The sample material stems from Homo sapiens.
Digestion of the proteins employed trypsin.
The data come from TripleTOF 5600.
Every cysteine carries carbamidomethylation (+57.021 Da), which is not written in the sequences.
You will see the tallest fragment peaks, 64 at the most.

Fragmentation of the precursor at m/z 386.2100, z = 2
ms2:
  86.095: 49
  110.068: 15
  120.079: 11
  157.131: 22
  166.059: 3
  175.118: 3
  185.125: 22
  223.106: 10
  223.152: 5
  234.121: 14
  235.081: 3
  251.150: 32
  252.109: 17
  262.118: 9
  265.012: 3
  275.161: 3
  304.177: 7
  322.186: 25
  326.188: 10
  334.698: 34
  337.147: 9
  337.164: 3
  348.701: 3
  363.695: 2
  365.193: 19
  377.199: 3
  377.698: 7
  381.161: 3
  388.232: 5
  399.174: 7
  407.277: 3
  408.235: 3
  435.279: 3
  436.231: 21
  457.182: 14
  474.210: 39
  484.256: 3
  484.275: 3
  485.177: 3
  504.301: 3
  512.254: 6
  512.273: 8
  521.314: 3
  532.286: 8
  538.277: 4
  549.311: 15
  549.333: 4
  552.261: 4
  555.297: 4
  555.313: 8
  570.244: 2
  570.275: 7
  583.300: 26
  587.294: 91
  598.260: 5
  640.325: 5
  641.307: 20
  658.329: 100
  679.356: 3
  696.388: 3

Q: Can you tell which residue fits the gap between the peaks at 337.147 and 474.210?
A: The interval measures 137.063 and matches histidine (H), residue mass 137.059.

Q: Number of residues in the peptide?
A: It has 7 residues.

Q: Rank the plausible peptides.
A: LALHNFG
Confidence: almost certain, 99%
Other candidates: none

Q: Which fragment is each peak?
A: {"y2": 223.106, "y3": 337.147, "y4": 474.210, "y5": 587.294, "y6": 658.329, "b2": 185.125, "b4": 435.279, "b5": 549.311, "b5++": 275.161, "b6": 696.388, "b6++": 348.701, "y4-NH3": 457.182, "y5-NH3": 570.275, "y6-NH3": 641.307, "b5-NH3": 532.286, "b6-NH3": 679.356, "a2": 157.131, "a4": 407.277, "parent-H2O++": 377.199, "parent-NH3++": 377.698, "LH internal": 251.150, "HN internal": 252.109, "NF internal": 262.118, "ALH internal": 322.186, "LHN internal": 365.193, "HNF internal": 399.174, "ALHN internal": 436.231, "imm(L/I)": 86.095, "imm(F)": 120.079}

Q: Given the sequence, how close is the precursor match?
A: The error is -2.7 ppm relative to the theoretical m/z of 386.2110.

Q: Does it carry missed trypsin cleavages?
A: There are none.

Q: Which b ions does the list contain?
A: b2, b4, b5 and b6.

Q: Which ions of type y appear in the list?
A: y2, y3, y4, y5 and y6.